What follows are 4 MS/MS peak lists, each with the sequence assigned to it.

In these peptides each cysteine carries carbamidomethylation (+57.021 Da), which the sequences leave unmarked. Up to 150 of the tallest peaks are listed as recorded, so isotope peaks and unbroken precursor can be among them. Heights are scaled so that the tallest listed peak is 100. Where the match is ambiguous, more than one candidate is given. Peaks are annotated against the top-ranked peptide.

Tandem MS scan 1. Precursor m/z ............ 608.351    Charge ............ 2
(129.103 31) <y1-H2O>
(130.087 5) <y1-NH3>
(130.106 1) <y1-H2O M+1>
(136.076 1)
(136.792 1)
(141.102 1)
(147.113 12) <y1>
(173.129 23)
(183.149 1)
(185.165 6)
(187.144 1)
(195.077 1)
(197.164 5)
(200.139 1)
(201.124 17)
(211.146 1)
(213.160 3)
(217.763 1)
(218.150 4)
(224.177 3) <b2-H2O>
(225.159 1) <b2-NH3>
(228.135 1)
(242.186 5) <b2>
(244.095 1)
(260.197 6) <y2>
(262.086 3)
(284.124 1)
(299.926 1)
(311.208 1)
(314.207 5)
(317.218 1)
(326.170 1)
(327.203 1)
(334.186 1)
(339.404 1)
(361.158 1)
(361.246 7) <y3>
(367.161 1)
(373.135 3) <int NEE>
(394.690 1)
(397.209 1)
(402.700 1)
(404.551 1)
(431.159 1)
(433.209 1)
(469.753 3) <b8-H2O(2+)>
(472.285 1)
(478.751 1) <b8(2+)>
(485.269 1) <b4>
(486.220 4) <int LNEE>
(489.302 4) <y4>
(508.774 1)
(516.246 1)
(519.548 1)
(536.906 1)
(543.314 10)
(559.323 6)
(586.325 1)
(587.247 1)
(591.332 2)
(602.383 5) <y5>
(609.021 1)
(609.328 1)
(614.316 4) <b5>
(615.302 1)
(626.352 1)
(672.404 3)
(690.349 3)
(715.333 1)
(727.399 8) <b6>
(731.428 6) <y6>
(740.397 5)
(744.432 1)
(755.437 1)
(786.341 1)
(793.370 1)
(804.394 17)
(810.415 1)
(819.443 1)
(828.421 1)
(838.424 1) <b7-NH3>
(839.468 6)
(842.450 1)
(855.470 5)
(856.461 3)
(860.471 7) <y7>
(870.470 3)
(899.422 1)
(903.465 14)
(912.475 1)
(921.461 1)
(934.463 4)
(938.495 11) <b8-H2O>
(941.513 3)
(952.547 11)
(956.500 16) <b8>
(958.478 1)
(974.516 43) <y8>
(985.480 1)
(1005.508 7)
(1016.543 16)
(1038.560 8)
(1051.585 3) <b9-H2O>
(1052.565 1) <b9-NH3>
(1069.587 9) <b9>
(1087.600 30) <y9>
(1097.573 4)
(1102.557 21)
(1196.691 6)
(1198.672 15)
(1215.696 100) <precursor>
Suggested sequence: KLNEELQTLK
Chance of being right: 99%
Not ruled out: none in contention

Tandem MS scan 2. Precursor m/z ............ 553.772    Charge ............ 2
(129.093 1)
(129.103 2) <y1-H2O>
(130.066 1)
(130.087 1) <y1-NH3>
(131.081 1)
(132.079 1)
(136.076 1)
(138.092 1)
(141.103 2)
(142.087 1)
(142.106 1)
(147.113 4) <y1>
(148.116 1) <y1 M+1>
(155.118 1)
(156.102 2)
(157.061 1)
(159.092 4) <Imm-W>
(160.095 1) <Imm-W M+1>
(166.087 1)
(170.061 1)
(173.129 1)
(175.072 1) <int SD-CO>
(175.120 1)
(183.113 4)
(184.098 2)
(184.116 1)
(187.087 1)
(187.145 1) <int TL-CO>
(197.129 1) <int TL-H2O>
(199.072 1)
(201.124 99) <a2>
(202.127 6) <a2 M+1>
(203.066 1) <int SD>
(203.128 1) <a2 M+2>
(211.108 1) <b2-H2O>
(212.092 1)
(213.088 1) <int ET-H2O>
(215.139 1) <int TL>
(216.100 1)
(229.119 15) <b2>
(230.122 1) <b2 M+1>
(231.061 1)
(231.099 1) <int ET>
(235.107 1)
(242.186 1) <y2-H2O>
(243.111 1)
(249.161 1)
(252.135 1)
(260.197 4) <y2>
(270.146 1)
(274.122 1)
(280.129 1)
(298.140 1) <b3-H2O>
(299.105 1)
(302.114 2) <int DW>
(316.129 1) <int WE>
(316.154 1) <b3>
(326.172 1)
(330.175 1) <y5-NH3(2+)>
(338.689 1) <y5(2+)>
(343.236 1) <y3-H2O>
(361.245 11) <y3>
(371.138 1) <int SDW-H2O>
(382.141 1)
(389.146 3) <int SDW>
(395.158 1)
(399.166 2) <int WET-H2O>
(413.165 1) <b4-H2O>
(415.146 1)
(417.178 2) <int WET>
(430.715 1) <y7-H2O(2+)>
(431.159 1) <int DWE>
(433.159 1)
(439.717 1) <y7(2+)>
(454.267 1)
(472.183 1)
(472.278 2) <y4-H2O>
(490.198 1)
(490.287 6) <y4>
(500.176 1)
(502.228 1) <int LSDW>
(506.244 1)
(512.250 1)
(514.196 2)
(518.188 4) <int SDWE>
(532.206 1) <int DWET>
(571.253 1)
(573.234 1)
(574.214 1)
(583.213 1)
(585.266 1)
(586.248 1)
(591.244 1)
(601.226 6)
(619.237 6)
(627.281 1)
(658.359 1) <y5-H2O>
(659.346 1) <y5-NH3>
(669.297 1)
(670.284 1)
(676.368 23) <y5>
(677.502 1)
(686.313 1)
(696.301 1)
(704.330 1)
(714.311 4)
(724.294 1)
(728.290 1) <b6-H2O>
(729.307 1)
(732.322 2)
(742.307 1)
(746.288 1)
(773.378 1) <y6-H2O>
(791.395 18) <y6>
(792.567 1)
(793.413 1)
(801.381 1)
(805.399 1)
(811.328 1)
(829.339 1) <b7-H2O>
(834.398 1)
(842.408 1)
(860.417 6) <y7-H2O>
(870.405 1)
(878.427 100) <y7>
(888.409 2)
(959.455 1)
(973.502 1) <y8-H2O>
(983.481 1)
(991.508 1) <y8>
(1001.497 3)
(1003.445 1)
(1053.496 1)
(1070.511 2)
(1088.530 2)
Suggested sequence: DLSDWETLK
Chance of being right: 99%
Not ruled out: none in contention

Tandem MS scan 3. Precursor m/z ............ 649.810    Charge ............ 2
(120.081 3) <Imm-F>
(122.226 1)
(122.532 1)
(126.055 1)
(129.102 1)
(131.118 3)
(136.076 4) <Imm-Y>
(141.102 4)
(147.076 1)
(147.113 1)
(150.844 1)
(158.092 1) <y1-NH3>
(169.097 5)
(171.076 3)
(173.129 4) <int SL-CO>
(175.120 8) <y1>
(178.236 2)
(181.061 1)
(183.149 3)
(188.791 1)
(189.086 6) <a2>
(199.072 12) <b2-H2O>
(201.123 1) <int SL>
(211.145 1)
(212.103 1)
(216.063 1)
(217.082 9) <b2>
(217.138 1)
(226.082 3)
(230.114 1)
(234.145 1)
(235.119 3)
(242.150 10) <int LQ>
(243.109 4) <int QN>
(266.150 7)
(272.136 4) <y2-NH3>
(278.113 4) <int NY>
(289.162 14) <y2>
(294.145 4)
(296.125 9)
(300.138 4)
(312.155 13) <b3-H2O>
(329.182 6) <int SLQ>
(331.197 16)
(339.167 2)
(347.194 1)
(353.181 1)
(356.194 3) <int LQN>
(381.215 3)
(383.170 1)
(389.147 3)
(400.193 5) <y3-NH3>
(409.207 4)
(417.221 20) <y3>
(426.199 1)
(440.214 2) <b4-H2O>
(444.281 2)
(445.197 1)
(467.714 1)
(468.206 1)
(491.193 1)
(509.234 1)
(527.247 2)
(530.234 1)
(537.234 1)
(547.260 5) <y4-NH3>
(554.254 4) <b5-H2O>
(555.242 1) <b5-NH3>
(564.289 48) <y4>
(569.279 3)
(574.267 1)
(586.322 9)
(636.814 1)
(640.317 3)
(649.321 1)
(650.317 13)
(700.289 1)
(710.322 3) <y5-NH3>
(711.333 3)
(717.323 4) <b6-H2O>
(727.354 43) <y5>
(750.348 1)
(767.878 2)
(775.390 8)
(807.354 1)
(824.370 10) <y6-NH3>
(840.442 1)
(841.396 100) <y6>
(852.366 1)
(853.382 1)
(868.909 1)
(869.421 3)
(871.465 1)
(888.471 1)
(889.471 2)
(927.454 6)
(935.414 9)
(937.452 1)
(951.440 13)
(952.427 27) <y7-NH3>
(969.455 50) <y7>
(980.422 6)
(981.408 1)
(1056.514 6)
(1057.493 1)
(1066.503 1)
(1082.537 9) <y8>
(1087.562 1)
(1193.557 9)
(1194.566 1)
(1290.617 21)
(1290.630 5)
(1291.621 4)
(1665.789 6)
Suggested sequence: ESLQNYFQNR
Chance of being right: 99%
Not ruled out: none in contention

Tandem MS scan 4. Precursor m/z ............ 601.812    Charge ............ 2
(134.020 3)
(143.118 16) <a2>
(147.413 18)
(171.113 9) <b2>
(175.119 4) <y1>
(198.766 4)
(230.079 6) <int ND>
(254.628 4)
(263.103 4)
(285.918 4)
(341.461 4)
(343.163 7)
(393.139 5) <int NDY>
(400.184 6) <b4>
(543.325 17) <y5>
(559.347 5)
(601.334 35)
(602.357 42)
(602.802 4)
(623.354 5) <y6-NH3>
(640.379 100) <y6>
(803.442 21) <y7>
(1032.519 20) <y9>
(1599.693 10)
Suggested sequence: AVNDYPPSIAR
Chance of being right: 99%
Not ruled out: none in contention

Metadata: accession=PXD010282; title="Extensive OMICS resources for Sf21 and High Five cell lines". Species listed for the study: Spodoptera frugiperda and Trichoplusia ni. Proteins were cut into peptides with trypsin. Fragments with a clear isotope pattern were recalculated as singly charged ions.